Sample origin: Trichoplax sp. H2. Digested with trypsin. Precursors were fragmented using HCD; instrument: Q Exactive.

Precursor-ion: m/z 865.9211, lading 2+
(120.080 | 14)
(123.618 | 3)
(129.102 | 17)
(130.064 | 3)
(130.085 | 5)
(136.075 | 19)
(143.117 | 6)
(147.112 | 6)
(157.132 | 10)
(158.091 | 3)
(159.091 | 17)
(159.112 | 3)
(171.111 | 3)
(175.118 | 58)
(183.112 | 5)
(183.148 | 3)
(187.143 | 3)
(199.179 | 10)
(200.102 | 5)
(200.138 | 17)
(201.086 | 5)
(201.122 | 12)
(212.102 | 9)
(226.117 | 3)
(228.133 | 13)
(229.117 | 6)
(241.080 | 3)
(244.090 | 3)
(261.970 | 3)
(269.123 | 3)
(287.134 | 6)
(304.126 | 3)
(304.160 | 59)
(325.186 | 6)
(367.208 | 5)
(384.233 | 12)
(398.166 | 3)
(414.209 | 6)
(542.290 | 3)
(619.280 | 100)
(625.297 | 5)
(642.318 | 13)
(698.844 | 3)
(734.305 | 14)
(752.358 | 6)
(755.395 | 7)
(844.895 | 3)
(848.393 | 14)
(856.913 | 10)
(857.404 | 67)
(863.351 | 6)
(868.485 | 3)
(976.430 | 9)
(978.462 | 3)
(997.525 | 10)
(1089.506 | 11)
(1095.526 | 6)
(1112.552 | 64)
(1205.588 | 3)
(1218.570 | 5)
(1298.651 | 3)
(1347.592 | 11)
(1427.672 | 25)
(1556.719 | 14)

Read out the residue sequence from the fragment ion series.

Given a precursor m/z of 865.9211 and a charge of 2+, the neutral mass equals 1729.828 Da.

Start at 19.018 (water plus a proton) and follow the y series from the C-terminus:
y1 175.118: +156.100 = R
y2 304.160: +129.042 = E
y4 619.280: +315.120 = maybe E + W; order not shown
y5 734.305: +115.025 = D
y6 863.351: +129.046 = E
y7 976.430: +113.079 = L/I
y8 1089.506: +113.076 = L/I
y10 1347.592: +258.086 = a gap consistent with E + E
From the final y ion to the whole peptide (MH+): 383.24 = a gap of unknown composition

Stepping through the b ions from the N-terminus, beginning from a proton (1.007):
b2 228.133: +227.126 = maybe A + R, or L/I + N, or Q + V; order not shown
b3 384.233: +156.100 = R
b5 642.318: +258.085 = a gap consistent with E + E
b6 755.395: +113.077 = L/I
b7 868.485: +113.090 = L/I
b8 997.525: +129.040 = E
b9 1112.552: +115.027 = D
b11 1427.672: +315.120 = maybe E + W; order not shown
b12 1556.719: +129.047 = E
Mass difference, last b ion to MH+ minus H2O: 156.11 = R

From these steps alone: [227.126]R[258.085]LLED[315.120]ER. Leu and Ile weigh the same, so both are written L.

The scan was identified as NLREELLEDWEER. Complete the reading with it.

Gap 227.126 -> NL (227.127)
Gap 258.085 -> EE (258.085)
Gap 315.120 -> WE (315.122)
Calculated mass 1729.827 Da; observed 1729.828 Da.

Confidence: 99%
Labelled peaks:
| m/z | ion |
|---|---|
| 619.280 | y4 |
| 857.404 | parent-NH3 2+ |
| 1112.552 | b9 |
| 304.160 | y2 |
| 175.118 | y1 |
| 1427.672 | b11 |
| 159.091 | immonium W |
| 200.138 | a2 |
| 734.305 | y5 |
| 1556.719 | b12 |
| 642.318 | b5 |
| 228.133 | b2 |
| 384.233 | b3 |
| 1089.506 | y8 |
| 1347.592 | y10 |
| 856.913 | parent-H2O 2+ |
| 997.525 | b8 |
| 976.430 | y7 |
| 755.395 | b6 |
| 1095.526 | b9-NH3 |
| 752.358 | y11 2+ |
| 863.351 | y6 |
| 287.134 | y2-NH3 |
| 1218.570 | y9 |
| 367.208 | b3-NH3 |
| 625.297 | b5-NH3 |
| 158.091 | y1-NH3 |
| 868.485 | b7 |